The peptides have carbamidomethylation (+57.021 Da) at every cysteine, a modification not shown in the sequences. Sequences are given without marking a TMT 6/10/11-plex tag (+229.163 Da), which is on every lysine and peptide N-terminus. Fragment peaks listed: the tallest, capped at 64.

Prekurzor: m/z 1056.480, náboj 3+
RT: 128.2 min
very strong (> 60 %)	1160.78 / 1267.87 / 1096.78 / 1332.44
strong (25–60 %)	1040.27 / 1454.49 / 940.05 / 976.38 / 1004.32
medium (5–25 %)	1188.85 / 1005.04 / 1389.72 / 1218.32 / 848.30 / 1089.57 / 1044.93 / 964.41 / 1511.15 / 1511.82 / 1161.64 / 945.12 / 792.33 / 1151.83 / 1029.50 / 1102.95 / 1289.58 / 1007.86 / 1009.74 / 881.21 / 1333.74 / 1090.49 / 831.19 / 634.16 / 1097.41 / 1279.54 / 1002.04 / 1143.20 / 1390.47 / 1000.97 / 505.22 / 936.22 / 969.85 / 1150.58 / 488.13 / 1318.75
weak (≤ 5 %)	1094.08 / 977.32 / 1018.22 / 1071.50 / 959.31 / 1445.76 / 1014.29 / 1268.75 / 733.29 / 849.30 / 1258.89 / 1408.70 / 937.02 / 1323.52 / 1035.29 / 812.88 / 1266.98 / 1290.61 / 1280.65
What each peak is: [(1160.78, "b17++"), (1267.87, "b19++"), (1096.78, "b16++"), (1332.44, "b20++"), (1040.27, "b15++"), (1454.49, "b22++"), (940.05, "b13++"), (976.38, "y8+"), (1004.32, "b14++ or b8-NH3+"), (1188.85, "y19++"), (1389.72, "b21++"), (1218.32, "b18++"), (848.30, "y7+"), (1089.57, "y9+"), (964.41, "b7+"), (1511.15, "b23++"), (945.12, "y14++"), (792.33, "b5+"), (1289.58, "y11+"), (1090.49, "y9+ M+1"), (634.16, "y5+"), (1279.54, "b10+"), (505.22, "y4+"), (1150.58, "b9+"), (488.13, "y4-NH3+"), (977.32, "y8+ M+1"), (1071.50, "y9-H2O+"), (959.31, "y8-NH3+"), (733.29, "y6+"), (1290.61, "y11+ M+1"), (1280.65, "b10+ M+1")]
Match: TSDMQGDGEEQNKEALQDVEDENQ
Confidence: confident, 99%
Modified residues: only the fixed ones; Chemical formula: C121[13C]8H205N33[15N]2O55S; Calculated mass: 3166.4250 Da; Intensity explained: 77%; Bond coverage: 14 of 23; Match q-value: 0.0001; From protein: 14-3-3 protein epsilon (Ywhae, P62260); Location: 232-255; Species: Rattus norvegicus

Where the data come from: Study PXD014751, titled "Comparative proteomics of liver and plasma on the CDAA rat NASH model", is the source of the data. Sampled organism(s): Rattus norvegicus. Recorded for this sample: strain: Han Wistar (RjHan:WI); time: 12 weeks on diet; diet: CDAA and CSAA animals mixed in one TMT plex. The peptides come from proteins digested with trypsin. The fragmentation method was CID, and the measurements were made on Orbitrap Fusion Lumos. MS2 resolution: low (0.5 m/z tolerance).